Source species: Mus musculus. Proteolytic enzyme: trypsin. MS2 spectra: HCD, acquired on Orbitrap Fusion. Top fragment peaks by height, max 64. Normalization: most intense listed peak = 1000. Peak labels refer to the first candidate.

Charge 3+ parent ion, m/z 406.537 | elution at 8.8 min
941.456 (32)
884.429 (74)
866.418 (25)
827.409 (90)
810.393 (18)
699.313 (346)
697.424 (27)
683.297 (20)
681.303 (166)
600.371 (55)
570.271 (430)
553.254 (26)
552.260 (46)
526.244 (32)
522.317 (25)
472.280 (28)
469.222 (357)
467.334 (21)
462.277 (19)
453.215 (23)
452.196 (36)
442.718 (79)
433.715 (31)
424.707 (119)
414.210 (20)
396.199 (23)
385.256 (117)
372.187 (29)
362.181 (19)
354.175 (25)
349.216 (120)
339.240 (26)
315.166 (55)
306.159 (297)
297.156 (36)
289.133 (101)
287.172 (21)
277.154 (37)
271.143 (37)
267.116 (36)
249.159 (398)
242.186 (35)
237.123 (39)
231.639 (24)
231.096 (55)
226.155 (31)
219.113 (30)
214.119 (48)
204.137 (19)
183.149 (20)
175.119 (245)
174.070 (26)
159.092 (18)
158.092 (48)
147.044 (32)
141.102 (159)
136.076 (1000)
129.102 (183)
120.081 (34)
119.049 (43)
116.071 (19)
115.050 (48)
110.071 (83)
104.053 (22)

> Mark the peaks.
104.053 -> imm. M, 136.076 -> imm. Y, 158.092 -> y1-17, 175.119 -> y1, 231.096 -> int. ET, 249.159 -> a2, 277.154 -> b2, 289.133 -> y2-17, 306.159 -> y2, 354.175 -> int. K[+114.0429]E-18, 372.187 -> int. K[+114.0429]E, 452.196 -> y3-17, 469.222 -> y3, 552.260 -> y4-18, 570.271 -> y4, 681.303 -> y5-18, 699.313 -> y5, 941.456 -> y6

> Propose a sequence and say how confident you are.
YIK[+114.0429]ETYMR (prob. 0.99)

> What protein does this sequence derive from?
Peroxisomal acyl-coenzyme A oxidase 1 (Acox1, Q9R0H0), residues 347 to 354 (shared; other genes: 2).